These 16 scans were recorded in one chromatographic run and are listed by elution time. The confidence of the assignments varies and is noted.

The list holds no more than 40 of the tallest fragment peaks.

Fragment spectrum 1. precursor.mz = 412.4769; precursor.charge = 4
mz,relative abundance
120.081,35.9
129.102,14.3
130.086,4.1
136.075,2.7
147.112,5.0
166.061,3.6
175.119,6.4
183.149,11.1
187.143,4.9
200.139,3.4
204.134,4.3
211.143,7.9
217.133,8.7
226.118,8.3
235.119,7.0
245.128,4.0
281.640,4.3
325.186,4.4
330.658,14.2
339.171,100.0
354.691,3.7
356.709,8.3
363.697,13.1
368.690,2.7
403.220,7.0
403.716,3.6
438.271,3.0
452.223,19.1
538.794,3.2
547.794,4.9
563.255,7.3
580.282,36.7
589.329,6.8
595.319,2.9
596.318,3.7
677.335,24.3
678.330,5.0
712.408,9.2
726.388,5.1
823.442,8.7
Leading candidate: IPLNN[Deamidated]GTLPHEQKGK (90%)
Modifications: deamidation on N5; Chemical formula: C72H119N21O23; Calculated monoisotopic mass: 1645.8788 Da; Precursor error: -0.2 ppm; Intensity explained: 30%; Measured neutral mass: 1645.878 Da; Residues the ladder does not order: I1-P2, L3-N4, G6-L8, E11-K13
Peaks accounted for:
m/z 147.112: y1
m/z 204.134: y2
m/z 589.329: y5
m/z 726.388: y6
m/z 363.697: y6^2
m/z 823.442: y7
m/z 547.794: y10^2
m/z 211.143: b2
m/z 438.271: b4
m/z 129.102: y1-H2O
m/z 130.086: y1-NH3
m/z 354.691: y6-H2O^2
m/z 403.220: y7-H2O^2
m/z 538.794: y10-H2O^2
m/z 183.149: a2
m/z 325.186: int(PLN)
m/z 677.335: int(PHEQKG)

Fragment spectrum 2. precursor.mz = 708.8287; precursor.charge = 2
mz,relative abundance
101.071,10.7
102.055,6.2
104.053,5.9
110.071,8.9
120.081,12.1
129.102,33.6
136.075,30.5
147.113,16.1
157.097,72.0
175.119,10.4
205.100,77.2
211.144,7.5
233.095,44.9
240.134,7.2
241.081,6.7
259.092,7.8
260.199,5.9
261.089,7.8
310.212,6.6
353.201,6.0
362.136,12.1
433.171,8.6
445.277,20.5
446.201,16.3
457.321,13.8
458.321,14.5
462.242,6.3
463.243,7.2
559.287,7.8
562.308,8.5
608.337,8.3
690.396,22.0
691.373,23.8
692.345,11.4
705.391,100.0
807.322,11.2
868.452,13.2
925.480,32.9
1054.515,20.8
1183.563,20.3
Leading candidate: TMEEGYPYGQLK at M+1 (99%)
Modifications: none; Chemical formula: C63H94N14O21S; Calculated monoisotopic mass: 1414.6439 Da; Intensity explained: 68%; Measured neutral mass: 1415.643 Da (M+1 peak); Residues the ladder does not order: T1-M2, G9-Q10
Peaks accounted for:
m/z 147.113: y1
m/z 260.199: y2
m/z 445.277: y4
m/z 608.337: y5
m/z 705.391: y6
m/z 353.201: y6^2
m/z 868.452: y7
m/z 925.480: y8
m/z 463.243: y8^2
m/z 1054.515: y9
m/z 1183.563: y10
m/z 233.095: b2
m/z 362.136: b3
m/z 129.102: y1-H2O
m/z 205.100: a2
m/z 241.081: int(EE-H2O)
m/z 259.092: int(EE)
m/z 261.089: int(ME)
m/z 446.201: int(PYGQ)
m/z 559.287: int(PYGQL)
m/z 101.071: imm Q
m/z 102.055: imm E
m/z 104.053: imm M
m/z 136.075: imm Y

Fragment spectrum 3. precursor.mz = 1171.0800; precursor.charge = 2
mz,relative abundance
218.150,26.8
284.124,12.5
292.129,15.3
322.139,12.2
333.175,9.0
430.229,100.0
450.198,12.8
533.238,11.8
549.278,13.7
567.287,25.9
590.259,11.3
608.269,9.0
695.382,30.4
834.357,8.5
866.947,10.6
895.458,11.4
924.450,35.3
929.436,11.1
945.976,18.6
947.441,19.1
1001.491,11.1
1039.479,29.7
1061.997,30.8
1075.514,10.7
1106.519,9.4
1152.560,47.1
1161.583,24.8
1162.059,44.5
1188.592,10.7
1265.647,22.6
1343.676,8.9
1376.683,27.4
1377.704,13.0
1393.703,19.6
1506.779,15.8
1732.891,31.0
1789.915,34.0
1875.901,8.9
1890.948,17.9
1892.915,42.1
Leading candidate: TGYQTGPEIQILDNDKHPDAK at M+1 (99%)
Modifications: none; Chemical formula: C101H158N28O36; Calculated monoisotopic mass: 2339.1394 Da; Intensity explained: 95%; Protein: 3-keto-alpha-glucoside-1,2-lyase/3-keto-2-hydroxy-glucal hydratase domain-containing protein (SAMN05192540_1351, A0A1H4LLL6); Measured neutral mass: 2340.145 Da (M+1 peak); Residues the ladder does not order: T1-Y3, P7-E8, N14-D15, A20-K21
Peaks accounted for:
m/z 218.150: y2
m/z 333.175: y3
m/z 430.229: y4
m/z 567.287: y5
m/z 695.382: y6
m/z 924.450: y8
m/z 1039.479: y9
m/z 1152.560: y10
m/z 1265.647: y11
m/z 1393.703: y12
m/z 1506.779: y13
m/z 1732.891: y15
m/z 866.947: y15^2
m/z 1789.915: y16
m/z 895.458: y16^2
m/z 1890.948: y17
m/z 945.976: y17^2
m/z 322.139: b3
m/z 450.198: b4
m/z 608.269: b6
m/z 834.357: b8
m/z 947.441: b9
m/z 1075.514: b10
m/z 1188.592: b11
m/z 1061.997: b19^2
m/z 549.278: y5-H2O
m/z 1376.683: y12-NH3
m/z 1001.491: y18-NH3^2
m/z 533.238: b5-H2O
m/z 590.259: b6-H2O
m/z 929.436: b9-H2O
m/z 1892.915: b17-H2O
m/z 1161.583: p-H2O^2
m/z 1162.059: p-NH3^2
m/z 284.124: int(GPE)
m/z 292.129: int(YQ)

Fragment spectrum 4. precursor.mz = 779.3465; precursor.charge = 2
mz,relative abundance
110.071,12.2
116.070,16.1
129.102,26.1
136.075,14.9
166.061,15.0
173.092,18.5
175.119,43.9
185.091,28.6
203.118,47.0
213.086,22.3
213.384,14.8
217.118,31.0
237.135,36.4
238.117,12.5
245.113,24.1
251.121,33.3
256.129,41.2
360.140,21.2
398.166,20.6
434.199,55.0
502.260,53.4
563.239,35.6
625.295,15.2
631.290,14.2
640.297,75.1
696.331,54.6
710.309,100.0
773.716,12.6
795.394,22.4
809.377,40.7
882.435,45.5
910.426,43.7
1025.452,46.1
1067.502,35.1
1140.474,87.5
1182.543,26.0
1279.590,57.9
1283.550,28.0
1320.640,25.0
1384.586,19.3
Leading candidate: ATTEDDTIFEGSDR at M+1 (90%)
Modifications: none; Chemical formula: C63H97N17O29; Calculated monoisotopic mass: 1555.6638 Da; Intensity explained: 25%; Measured neutral mass: 1556.678 Da (M+1 peak); Residues the ladder does not order: A1-T2, E4-I8, G11-D13
Peaks accounted for:
m/z 175.119: y1
m/z 434.199: y4
m/z 563.239: y5
m/z 710.309: y6
m/z 1283.550: y11
m/z 1384.586: y12
m/z 173.092: b2
m/z 256.129: b3-H2O

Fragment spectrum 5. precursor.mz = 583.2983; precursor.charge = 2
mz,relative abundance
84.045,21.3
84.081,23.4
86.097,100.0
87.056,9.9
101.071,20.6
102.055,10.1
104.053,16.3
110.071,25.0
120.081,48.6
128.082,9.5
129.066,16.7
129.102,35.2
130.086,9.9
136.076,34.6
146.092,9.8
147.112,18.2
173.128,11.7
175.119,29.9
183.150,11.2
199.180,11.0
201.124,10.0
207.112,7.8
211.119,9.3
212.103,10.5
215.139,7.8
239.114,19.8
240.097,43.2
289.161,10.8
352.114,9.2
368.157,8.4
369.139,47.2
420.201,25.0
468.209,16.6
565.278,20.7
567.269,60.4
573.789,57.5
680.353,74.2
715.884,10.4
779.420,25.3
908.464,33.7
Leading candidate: QQEVLFMNR at M+1 (99%)
Modifications: none; Chemical formula: C50H81N15O15S; Calculated monoisotopic mass: 1163.5757 Da; Intensity explained: 69%; Measured neutral mass: 1164.582 Da (M+1 peak); Residues the ladder does not order: none
Peaks accounted for:
m/z 175.119: y1
m/z 289.161: y2
m/z 420.201: y3
m/z 567.269: y4
m/z 680.353: y5
m/z 779.420: y6
m/z 908.464: y7
m/z 239.114: b2-H2O
m/z 240.097: b2-NH3
m/z 368.157: b3-H2O
m/z 369.139: b3-NH3
m/z 468.209: b4-NH3
m/z 101.071: a1
m/z 573.789: p-H2O^2
m/z 84.045: imm E-H2O
m/z 86.097: imm L/I
m/z 87.056: imm N
m/z 102.055: imm E
m/z 104.053: imm M
m/z 120.081: imm F

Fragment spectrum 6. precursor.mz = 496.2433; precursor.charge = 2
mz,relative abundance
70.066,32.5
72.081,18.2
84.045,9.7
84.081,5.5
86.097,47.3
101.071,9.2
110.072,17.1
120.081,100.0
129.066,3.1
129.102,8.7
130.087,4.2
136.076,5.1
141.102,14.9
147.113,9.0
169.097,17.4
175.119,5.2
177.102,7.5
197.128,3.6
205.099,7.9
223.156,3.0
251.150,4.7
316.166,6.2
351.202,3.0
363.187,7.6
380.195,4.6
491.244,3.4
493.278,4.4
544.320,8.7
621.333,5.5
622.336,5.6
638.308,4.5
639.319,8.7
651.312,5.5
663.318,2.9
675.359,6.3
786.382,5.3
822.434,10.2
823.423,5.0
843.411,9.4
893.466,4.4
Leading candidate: FGFFQSEK at M+2 (85%)
Modifications: none; Chemical formula: C48H64N10O13; Calculated monoisotopic mass: 988.4654 Da; Intensity explained: 40%; Measured neutral mass: 990.472 Da (M+2 peak); Residues the ladder does not order: F1-G2, S6-E7
Peaks accounted for:
m/z 147.113: y1
m/z 363.187: y3
m/z 491.244: y4
m/z 638.308: y5
m/z 205.099: b2
m/z 129.102: y1-H2O
m/z 130.087: y1-NH3
m/z 177.102: a2
m/z 84.045: imm E-H2O
m/z 84.081: imm K-NH3
m/z 101.071: imm Q
m/z 120.081: imm F

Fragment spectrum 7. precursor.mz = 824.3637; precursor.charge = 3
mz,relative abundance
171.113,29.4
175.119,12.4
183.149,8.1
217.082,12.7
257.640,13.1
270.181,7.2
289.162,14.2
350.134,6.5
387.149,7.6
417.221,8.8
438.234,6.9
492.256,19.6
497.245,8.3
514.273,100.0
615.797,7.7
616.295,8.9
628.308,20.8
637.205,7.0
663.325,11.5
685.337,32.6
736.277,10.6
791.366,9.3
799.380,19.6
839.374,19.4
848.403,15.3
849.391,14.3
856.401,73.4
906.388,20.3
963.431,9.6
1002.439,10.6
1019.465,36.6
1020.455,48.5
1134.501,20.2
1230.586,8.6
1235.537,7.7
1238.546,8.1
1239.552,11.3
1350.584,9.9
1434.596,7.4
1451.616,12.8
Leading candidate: AVVGDDAYDITDTDYGNGNPQNR at M+1 (99%)
Modifications: none; Chemical formula: C102H152N30O42; Calculated monoisotopic mass: 2469.0680 Da; Intensity explained: 67%; Measured neutral mass: 2470.069 Da (M+1 peak); Residues the ladder does not order: A1-V2, G4-D9, T11-D12, G18-N19
Peaks accounted for:
m/z 175.119: y1
m/z 289.162: y2
m/z 417.221: y3
m/z 514.273: y4
m/z 257.640: y4^2
m/z 685.337: y6
m/z 799.380: y7
m/z 856.401: y8
m/z 1134.501: y10
m/z 171.113: b2
m/z 270.181: b3
m/z 906.388: b9
m/z 1019.465: b10
m/z 1235.537: b12
m/z 1451.616: b14
m/z 497.245: y4-NH3
m/z 839.374: y8-NH3
m/z 1002.439: y9-NH3
m/z 1434.596: y13-NH3
m/z 217.082: int(TD)
m/z 350.134: int(DAY)
m/z 387.149: int(VGDD)

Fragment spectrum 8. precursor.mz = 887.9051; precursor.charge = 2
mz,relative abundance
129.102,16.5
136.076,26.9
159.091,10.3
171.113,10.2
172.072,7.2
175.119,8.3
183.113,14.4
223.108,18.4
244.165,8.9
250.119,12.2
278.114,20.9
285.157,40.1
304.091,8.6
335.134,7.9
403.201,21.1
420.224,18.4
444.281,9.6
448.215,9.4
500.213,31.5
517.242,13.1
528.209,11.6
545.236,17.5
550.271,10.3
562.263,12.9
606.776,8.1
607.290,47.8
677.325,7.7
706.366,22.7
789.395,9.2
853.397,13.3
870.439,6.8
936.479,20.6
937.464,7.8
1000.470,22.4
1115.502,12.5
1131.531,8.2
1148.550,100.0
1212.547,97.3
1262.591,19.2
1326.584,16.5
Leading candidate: LGNYNPDFM[Oxidation]VGFNNR at M+1 (99%)
Modifications: oxidation on M9; Chemical formula: C78H112N22O24S; Calculated monoisotopic mass: 1772.7941 Da; Intensity explained: 75%; Measured neutral mass: 1773.796 Da (M+1 peak); Residues the ladder does not order: L1-G2
Peaks accounted for:
m/z 175.119: y1
m/z 403.201: y3
m/z 550.271: y4
m/z 607.290: y5
m/z 706.366: y6
m/z 853.397: y7
m/z 1000.470: y8
m/z 1115.502: y9
m/z 1212.547: y10
m/z 606.776: y10^2
m/z 1326.584: y11
m/z 171.113: b2
m/z 285.157: b3
m/z 448.215: b4
m/z 562.263: b5
m/z 789.395: y7-CH4SO
m/z 1148.550: y10-CH4SO
m/z 1262.591: y11-CH4SO
m/z 545.236: b5-NH3
m/z 420.224: a4
m/z 172.072: int(GN)
m/z 250.119: int(NY-CO)
m/z 278.114: int(NY)
m/z 335.134: int(GNY)
m/z 136.076: imm Y

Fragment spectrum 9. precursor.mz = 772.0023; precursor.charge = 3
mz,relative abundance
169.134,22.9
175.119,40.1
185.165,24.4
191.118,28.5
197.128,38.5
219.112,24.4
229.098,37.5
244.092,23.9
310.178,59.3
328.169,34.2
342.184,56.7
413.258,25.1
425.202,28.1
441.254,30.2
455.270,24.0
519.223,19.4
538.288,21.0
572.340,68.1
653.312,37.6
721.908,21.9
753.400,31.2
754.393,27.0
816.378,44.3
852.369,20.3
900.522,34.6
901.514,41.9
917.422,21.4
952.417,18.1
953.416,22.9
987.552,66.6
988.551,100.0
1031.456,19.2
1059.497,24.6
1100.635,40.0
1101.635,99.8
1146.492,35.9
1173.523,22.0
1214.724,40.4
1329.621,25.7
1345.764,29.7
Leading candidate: FAGQDIDQEYDNTYDIDYK at M+1 (98%)
Modifications: none; Chemical formula: C102H141N23O39; Calculated monoisotopic mass: 2311.9757 Da; Intensity explained: 24%; Measured neutral mass: 2312.985 Da (M+1 peak); Residues the ladder does not order: F1-A2, G3-D5, I6-Y10, Y18-K19
Peaks accounted for:
m/z 310.178: y2
m/z 425.202: y3
m/z 538.288: y4
m/z 653.312: y5
m/z 816.378: y6
m/z 917.422: y7
m/z 1031.456: y8
m/z 1146.492: y9
m/z 219.112: b2
m/z 519.223: b5
m/z 191.118: a2

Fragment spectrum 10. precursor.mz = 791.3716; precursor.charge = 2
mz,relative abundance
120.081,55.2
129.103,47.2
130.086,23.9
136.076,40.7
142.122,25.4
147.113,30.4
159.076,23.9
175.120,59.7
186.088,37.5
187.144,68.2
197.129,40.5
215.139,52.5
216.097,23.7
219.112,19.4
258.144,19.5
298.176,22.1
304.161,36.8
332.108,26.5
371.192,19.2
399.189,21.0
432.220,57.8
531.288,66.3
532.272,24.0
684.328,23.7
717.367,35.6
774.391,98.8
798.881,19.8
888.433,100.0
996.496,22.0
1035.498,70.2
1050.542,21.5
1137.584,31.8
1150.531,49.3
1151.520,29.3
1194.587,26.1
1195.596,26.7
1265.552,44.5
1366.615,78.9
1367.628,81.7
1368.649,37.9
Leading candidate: ITTDDFNGWVQER at M+1 (99%)
Modifications: none; Chemical formula: C69H101N19O24; Calculated monoisotopic mass: 1579.7267 Da; Intensity explained: 54%; Measured neutral mass: 1580.729 Da (M+1 peak); Residues the ladder does not order: I1-T2
Peaks accounted for:
m/z 175.120: y1
m/z 304.161: y2
m/z 432.220: y3
m/z 531.288: y4
m/z 717.367: y5
m/z 774.391: y6
m/z 888.433: y7
m/z 1035.498: y8
m/z 1150.531: y9
m/z 1265.552: y10
m/z 215.139: b2
m/z 197.129: b2-H2O
m/z 298.176: b3-H2O
m/z 187.144: a2
m/z 332.108: int(TDD)
m/z 120.081: imm F

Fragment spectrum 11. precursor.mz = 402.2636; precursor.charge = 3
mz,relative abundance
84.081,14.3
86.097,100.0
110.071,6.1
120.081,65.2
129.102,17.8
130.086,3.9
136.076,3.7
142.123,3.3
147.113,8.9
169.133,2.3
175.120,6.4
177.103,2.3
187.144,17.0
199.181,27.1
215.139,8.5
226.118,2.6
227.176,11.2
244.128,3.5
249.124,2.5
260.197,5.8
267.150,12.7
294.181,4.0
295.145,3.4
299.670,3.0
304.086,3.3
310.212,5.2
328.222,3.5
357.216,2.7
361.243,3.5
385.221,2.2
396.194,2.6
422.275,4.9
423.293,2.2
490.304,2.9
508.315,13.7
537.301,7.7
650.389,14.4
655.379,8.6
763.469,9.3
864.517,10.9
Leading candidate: ILLTIIDKFK at M+1 (99%)
Modifications: none; Chemical formula: C59H102N12O14; Calculated monoisotopic mass: 1202.7638 Da; Intensity explained: 79%; Measured neutral mass: 1203.769 Da (M+1 peak); Residues the ladder does not order: none
Peaks accounted for:
m/z 147.113: y1
m/z 294.181: y2
m/z 422.275: y3
m/z 537.301: y4
m/z 650.389: y5
m/z 763.469: y6
m/z 864.517: y7
m/z 227.176: b2
m/z 129.102: y1-H2O
m/z 130.086: y1-NH3
m/z 423.293: b4-H2O
m/z 199.181: a2
m/z 187.144: int(LT-CO)
m/z 215.139: int(LT)
m/z 244.128: int(DK)
m/z 310.212: int(LLT-H2O)
m/z 328.222: int(LLT)
m/z 357.216: int(IDK)
m/z 84.081: imm K-NH3
m/z 86.097: imm L/I
m/z 120.081: imm F

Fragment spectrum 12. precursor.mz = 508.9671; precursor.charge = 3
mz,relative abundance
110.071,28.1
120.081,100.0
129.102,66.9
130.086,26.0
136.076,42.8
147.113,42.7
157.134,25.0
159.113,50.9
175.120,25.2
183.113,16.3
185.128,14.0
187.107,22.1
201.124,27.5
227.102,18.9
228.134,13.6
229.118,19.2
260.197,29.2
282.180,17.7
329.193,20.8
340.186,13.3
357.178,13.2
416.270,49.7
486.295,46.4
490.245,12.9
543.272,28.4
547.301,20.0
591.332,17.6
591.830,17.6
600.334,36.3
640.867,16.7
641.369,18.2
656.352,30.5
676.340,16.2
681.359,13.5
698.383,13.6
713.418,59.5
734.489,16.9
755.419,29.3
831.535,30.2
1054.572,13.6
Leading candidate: VSLLGNNLLNPEIK at M+1 (99%)
Modifications: none; Chemical formula: C68H118N18O21; Calculated monoisotopic mass: 1522.8719 Da; Intensity explained: 41%; Measured neutral mass: 1523.879 Da (M+1 peak); Residues the ladder does not order: V1-S2, L3-N7, P11-E12
Peaks accounted for:
m/z 147.113: y1
m/z 260.197: y2
m/z 486.295: y4
m/z 600.334: y5
m/z 713.418: y6
m/z 187.107: b2
m/z 698.383: b7
m/z 129.102: y1-H2O
m/z 130.086: y1-NH3
m/z 547.301: y10-H2O^2
m/z 282.180: b3-H2O
m/z 681.359: b7-NH3
m/z 159.113: a2
m/z 340.186: int(PEI)

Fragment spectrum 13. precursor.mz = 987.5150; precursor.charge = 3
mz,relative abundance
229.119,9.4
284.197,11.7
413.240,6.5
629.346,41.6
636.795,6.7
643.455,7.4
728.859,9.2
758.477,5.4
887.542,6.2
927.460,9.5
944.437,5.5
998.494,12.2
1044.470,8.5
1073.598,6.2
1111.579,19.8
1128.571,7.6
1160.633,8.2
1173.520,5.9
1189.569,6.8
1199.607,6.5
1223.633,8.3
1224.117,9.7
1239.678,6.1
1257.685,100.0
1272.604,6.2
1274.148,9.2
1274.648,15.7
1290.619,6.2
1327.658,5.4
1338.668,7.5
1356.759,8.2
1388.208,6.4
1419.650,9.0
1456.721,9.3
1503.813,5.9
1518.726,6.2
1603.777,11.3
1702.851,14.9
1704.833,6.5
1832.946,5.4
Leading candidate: AIVETGYTGHVAQEFVPSWEDKLAALK at M+1 (99%)
Modifications: none; Chemical formula: C136H207N33O41; Calculated monoisotopic mass: 2958.5127 Da; Intensity explained: 72%; Measured neutral mass: 2959.523 Da (M+1 peak); Residues the ladder does not order: A1-I2, G6-V11, W19-E20, K22-K27
Peaks accounted for:
m/z 643.455: y6
m/z 758.477: y7
m/z 1073.598: y9
m/z 1160.633: y10
m/z 1257.685: y11
m/z 629.346: y11^2
m/z 1356.759: y12
m/z 1503.813: y13
m/z 1223.633: y22^2
m/z 1274.148: y23^2
m/z 1338.668: y24^2
m/z 1388.208: y25^2
m/z 284.197: b3
m/z 413.240: b4
m/z 1128.571: b11
m/z 1199.607: b12
m/z 1327.658: b13
m/z 1456.721: b14
m/z 728.859: b14^2
m/z 1603.777: b15
m/z 1702.851: b16
m/z 1239.678: y11-H2O
m/z 229.119: int(VE)
m/z 1274.648: y23^2 isotope

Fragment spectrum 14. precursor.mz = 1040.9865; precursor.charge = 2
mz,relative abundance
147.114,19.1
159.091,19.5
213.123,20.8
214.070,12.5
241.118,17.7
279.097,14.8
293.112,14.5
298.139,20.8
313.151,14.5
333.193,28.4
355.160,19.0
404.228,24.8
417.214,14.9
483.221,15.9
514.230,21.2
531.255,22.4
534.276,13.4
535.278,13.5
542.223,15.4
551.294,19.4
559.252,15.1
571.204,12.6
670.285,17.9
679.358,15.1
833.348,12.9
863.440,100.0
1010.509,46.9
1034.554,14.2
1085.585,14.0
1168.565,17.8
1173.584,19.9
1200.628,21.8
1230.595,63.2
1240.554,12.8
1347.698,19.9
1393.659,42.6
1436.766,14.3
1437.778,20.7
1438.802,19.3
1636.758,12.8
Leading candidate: YDYEYFN[Deamidated]GGVLQEINQK (55%)
Measured neutral mass: 2079.958 Da
Peaks accounted for:
m/z 147.114: y1
m/z 1085.585: y10
m/z 1200.628: y11
m/z 1347.698: y12
m/z 279.097: b2
m/z 571.204: b4

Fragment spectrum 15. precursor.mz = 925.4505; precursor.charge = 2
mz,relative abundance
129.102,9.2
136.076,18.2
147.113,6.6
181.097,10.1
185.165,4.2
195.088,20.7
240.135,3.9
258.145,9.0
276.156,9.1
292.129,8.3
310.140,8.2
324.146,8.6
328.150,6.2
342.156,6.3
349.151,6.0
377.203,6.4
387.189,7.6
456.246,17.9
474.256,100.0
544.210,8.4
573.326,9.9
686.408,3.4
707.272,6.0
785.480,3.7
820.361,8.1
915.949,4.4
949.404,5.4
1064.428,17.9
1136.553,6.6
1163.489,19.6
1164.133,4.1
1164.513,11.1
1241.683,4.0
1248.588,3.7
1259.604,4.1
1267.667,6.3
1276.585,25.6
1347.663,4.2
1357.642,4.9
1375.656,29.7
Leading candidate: HGFSDYLEDVLVPTEK at M+1 (99%)
Modifications: none; Chemical formula: C84H125N19O28; Calculated monoisotopic mass: 1847.8941 Da; Intensity explained: 85%; Protein: Transcription termination/antitermination protein NusG (nusG, A0A1H4J7G4); Measured neutral mass: 1848.886 Da (M+1 peak); Residues the ladder does not order: H1-G2, S4-D5
Peaks accounted for:
m/z 147.113: y1
m/z 276.156: y2
m/z 377.203: y3
m/z 474.256: y4
m/z 573.326: y5
m/z 686.408: y6
m/z 785.480: y7
m/z 195.088: b2
m/z 342.156: b3
m/z 544.210: b5
m/z 707.272: b6
m/z 820.361: b7
m/z 949.404: b8
m/z 1064.428: b9
m/z 1163.489: b10
m/z 1276.585: b11
m/z 1375.656: b12
m/z 129.102: y1-H2O
m/z 258.145: y2-H2O
m/z 456.246: y4-H2O
m/z 324.146: b3-H2O
m/z 1357.642: b12-H2O
m/z 1248.588: a11
m/z 1347.663: a12
m/z 915.949: p-H2O^2
m/z 292.129: int(GFS)
m/z 310.140: int(PTE-H2O)
m/z 328.150: int(PTE)
m/z 136.076: imm Y

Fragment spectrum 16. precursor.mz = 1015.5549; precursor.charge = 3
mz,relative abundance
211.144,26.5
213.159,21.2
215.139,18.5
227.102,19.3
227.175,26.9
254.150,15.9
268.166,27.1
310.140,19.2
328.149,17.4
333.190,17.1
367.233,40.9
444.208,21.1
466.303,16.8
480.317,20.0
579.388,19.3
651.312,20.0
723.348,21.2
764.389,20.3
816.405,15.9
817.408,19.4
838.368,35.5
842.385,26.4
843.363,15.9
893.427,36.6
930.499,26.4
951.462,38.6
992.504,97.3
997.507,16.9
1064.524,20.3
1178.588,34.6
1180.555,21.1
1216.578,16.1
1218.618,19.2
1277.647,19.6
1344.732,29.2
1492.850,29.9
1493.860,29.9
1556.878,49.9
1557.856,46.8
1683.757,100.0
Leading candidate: ILAPAVVIVSLLAVPTVMAVQNWDDHDR at M+2 (45%)
Measured neutral mass: 3043.643 Da (M+2 peak)
Peaks accounted for:
m/z 1683.757: y14
m/z 842.385: y14^2
m/z 227.175: b2
m/z 466.303: b5

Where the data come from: In terms of species, the sample is from Maribacter sp. MAR_2009_72. Experimental condition: strain: MAR_2009_72 (DSM 29384); material: cells; medium: HaHa_100V with 0.3 g/L casamino acids; treatment: galactose; dose: 2 g/L; time: harvest at OD600 0.25. The digestion used trypsin. Note that the data were acquired on Q Exactive HF with HCD fragmentation.